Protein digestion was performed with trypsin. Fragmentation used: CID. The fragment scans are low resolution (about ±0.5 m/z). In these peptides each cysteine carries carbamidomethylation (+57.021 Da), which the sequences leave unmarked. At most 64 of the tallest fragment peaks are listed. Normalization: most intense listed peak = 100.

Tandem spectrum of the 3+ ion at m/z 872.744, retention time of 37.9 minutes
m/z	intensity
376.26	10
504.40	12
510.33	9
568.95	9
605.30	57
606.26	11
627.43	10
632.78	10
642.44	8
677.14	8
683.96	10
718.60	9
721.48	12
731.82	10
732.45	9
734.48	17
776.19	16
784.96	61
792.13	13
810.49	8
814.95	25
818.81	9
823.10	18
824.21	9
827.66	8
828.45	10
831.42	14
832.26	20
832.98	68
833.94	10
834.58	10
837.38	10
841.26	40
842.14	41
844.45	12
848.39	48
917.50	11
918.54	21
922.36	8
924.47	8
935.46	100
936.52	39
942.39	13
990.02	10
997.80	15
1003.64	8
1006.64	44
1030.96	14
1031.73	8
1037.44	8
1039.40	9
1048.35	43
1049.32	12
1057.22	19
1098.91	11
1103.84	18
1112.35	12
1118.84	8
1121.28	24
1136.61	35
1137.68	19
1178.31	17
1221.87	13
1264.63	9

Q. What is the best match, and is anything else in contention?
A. ALHTAQVSDNVSETDISNETQNSR
Reliability: 99%
Other candidates: nothing close

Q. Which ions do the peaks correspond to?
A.
935.46  y8
784.96  b15++
605.30  y5
848.39  y7
1006.64  b19++
1048.35  y9 or b20-H2O++
841.26  b16++
936.52  y8 isotope
1136.61  b11
1121.28  b21++
1057.22  b20++
1137.68  b11 isotope
1178.31  b22++
734.48  y6
831.42  y7-NH3
1221.87  b23++
721.48  b7
504.40  y4
606.26  y5 isotope
376.26  y3
632.78  y11++
718.60  b14-H2O++
1264.63  y11
568.95  b11++
1037.44  b10
677.14  b13++